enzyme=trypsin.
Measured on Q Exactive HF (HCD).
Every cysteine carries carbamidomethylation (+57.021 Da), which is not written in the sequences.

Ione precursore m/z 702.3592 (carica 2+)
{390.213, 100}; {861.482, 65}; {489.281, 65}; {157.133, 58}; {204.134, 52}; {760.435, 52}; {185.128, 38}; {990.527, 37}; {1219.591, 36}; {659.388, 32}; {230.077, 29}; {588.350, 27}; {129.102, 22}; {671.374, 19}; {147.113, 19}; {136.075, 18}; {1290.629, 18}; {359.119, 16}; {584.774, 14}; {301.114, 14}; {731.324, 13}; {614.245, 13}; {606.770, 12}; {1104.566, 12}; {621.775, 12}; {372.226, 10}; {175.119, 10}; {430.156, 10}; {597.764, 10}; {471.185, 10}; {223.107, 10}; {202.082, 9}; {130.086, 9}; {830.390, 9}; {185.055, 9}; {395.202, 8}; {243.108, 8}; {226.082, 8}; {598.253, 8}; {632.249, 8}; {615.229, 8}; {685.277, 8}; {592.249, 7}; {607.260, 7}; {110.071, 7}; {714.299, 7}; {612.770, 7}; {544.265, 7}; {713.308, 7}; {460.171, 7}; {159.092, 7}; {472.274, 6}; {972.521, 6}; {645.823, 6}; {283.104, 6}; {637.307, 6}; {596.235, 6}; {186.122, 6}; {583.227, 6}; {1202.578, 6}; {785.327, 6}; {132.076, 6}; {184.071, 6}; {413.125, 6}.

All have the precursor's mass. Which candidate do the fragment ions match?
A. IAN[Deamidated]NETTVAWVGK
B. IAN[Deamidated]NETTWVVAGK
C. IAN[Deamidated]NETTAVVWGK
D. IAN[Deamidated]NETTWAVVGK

Option C.

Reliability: 95%
Annotated peaks: 390.213 [y3] | 861.482 [y8] | 489.281 [y4] | 157.133 [a2] | 204.134 [y2] | 760.435 [y7] | 185.128 [b2] | 990.527 [y9] | 1219.591 [y11] | 659.388 [y6] | 230.077 [internal-N[Deamidated]N] | 588.350 [y5] | 129.102 [y1-H2O] | 147.113 [y1] | 1290.629 [y12] | 359.119 [internal-N[Deamidated]NE] | 301.114 [internal-AN[Deamidated]N] | 1104.566 [y10] | 430.156 [internal-AN[Deamidated]NE] | 202.082 [internal-N[Deamidated]N-CO] | 130.086 [y1-NH3] | 159.092 [imm(W)] | 972.521 [y9-H2O] | 645.823 [y12 2+] | 637.307 [y12-NH3 2+] | 186.122 [y2-H2O] | 1202.578 [y11-NH3]